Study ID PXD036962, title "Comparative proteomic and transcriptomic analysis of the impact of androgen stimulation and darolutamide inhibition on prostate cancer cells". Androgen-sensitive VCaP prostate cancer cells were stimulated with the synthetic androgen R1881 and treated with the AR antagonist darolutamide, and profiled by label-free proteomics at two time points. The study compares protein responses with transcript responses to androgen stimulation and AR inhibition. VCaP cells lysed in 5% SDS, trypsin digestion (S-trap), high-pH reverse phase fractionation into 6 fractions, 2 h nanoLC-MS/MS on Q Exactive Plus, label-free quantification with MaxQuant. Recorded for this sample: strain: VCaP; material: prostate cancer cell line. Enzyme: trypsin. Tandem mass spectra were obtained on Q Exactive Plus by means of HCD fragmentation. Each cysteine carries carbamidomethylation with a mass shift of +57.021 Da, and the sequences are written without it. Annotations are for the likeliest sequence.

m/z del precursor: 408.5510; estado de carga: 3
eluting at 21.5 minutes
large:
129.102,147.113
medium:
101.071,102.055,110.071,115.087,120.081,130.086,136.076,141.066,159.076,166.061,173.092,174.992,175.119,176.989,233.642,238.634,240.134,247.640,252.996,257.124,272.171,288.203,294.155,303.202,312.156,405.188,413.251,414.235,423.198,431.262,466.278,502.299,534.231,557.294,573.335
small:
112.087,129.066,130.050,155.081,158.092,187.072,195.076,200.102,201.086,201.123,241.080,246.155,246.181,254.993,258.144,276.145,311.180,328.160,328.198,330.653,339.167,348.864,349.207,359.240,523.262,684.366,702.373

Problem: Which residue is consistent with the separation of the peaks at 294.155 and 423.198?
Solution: The gap comes to 129.043. The residue that fits is glutamate (E), residue mass 129.043.

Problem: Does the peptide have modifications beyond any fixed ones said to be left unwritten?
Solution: Yes, the peptide has formylation on the N-terminus.

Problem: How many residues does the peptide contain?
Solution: It has 11 residues.

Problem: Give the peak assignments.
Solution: 147.113 is y(1), 246.181 is y(2), 303.202 is y(3), 431.262 is y(4), 502.299 is y(5), 573.335 is y(6), 702.373 is y(7), 166.061 is b(1), 294.155 is b(2), 423.198 is b(3), 129.102 is y(1)-H2O, 130.086 is y(1)-NH3, 413.251 is y(4)-H2O, 414.235 is y(4)-NH3, 684.366 is y(7)-H2O, 276.145 is b(2)-H2O, 405.188 is b(3)-H2O, 257.124 is internal-AQG, 328.160 is internal-AAQG, 101.071 is imm. Q, 102.055 is imm. E, 110.071 is imm. H

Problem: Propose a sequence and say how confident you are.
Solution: (fo)-HKEVEAAQGVK (85%)

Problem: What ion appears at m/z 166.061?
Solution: For m/z 166.061, the assignment is b(1): the first residue (H), charge 1+.

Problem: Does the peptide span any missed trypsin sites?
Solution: After K2; 1 in total.

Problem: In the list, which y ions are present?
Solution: y1, y2, y3, y4, y5, y6 and y7.